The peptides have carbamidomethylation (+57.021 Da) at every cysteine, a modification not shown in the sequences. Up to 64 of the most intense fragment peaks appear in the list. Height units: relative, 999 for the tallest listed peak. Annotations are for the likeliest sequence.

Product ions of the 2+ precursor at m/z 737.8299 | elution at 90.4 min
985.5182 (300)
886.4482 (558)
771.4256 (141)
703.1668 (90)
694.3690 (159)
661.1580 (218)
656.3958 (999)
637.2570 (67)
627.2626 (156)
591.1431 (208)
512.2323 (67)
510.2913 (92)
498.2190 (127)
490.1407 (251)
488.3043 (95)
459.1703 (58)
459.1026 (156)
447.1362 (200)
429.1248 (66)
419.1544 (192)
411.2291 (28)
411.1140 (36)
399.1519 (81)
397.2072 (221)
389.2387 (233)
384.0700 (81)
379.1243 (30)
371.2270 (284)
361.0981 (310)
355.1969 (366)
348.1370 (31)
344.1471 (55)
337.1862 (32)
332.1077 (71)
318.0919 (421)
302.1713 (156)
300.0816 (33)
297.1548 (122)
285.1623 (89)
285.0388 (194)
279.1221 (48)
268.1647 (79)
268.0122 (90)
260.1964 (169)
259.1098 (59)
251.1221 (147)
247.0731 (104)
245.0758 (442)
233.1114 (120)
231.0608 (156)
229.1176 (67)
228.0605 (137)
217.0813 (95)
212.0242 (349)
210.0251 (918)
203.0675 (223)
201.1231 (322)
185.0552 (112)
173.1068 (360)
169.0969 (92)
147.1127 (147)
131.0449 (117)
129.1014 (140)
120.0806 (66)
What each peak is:
147.1127  y1
260.1964  y2
389.2387  y3
488.3043  y4
656.3958  y6
771.4256  y7
886.4482  y8
985.5182  y9
131.0449  b1
361.0981  b3
490.1407  b4
129.1014  y1-H2O
371.2270  y3-H2O
228.0605  b2-H2O
268.1647  int(PAV)
344.1471  int(DEV)
397.2072  int(PAVE)
399.1519  int(DDPA)
459.1703  int(DDEV)
510.2913  int(PAVEL)
Ranked matches:
1) [Carbamyl]-SDDEVDDPAVELK, low

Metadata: Sample origin: Homo sapiens. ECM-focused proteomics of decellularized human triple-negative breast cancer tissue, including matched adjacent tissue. The digest was prepared with trypsin. For these measurements the instrument was Q Exactive.